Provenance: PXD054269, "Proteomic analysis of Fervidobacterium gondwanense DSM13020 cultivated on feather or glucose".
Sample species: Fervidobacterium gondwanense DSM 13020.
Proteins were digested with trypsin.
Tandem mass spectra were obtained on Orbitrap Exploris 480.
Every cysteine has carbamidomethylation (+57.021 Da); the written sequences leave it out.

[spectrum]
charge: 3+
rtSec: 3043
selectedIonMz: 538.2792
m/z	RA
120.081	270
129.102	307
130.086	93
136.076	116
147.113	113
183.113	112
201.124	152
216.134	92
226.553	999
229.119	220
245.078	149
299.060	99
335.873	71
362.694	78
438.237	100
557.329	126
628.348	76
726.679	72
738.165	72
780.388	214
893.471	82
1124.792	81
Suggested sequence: LDEFSKINEVYQK
Confidence: 99%
Mods: none | Formula: C73H113N17O24 | Precursor error: +0.8 ppm | Matched intensity: 45% | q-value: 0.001 | From protein: Endoribonuclease L-PSP (SAMN02745226_00525, A0A1M7S5Q4) | Position in protein: 81-93 | Observed mass: 1611.816 Da | Residues the ladder does not order: L1-D2, E3-K6, N8-V10, Y11-Q12
Fragment ions: y1 147.113; y3 438.237; y6 780.388; y7 893.471; b2 229.119; y1-H2O 129.102; y1-NH3 130.086; a2 201.124; immonium F 120.081; immonium Y 136.076